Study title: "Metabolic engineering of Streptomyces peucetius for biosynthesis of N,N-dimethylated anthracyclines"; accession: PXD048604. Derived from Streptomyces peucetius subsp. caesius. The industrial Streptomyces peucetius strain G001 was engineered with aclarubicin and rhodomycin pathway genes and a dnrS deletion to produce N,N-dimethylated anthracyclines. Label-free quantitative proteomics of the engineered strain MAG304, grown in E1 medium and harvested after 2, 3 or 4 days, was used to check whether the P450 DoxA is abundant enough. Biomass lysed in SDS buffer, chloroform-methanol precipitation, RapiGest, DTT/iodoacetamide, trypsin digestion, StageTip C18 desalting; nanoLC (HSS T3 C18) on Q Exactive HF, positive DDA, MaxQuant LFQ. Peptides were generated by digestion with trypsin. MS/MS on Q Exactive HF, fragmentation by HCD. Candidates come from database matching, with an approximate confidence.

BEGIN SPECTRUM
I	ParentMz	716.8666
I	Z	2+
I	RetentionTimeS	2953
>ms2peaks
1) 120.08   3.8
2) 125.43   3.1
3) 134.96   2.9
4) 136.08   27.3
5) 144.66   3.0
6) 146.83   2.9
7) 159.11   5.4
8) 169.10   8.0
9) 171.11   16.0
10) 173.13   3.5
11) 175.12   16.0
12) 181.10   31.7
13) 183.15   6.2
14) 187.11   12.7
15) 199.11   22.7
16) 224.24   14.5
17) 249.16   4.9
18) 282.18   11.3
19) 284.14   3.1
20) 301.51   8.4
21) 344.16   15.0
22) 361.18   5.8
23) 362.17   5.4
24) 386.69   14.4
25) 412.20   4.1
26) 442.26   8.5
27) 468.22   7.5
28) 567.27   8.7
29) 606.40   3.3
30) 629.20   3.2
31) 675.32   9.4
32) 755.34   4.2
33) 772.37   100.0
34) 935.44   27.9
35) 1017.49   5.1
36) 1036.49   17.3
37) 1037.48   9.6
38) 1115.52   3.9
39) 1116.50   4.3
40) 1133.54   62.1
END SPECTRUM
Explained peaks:
ion	m/z
y1	175.12
y3	361.18
y5	675.32
y6	772.37
y6²⁺	386.69
y7	935.44
y7²⁺	468.22
y8	1036.49
y9	1133.54
y9²⁺	567.27
b2	187.11
y3-NH3	344.16
y6-NH3	755.34
y9-H2O	1115.52
y9-NH3	1116.50
b2-H2O	169.10
b3-H2O	282.18
a2	159.11
int PT-CO	171.11
int PT-H2O	181.10
int PT	199.11
int PW	284.14
int PTY	362.17
int PWQ	412.20
imm Y	136.08
Interpretation: VSLPTYPWQGER, probability 99%
Chemical formula: C66H97N17O19 | Theoretical neutral mass: 1431.7147 Da | Mass error: +2.8 ppm | Share of listed intensity explained: 84% | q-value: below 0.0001 | Order not shown by the fragments: V1-S2, W8-Q9, G10-E11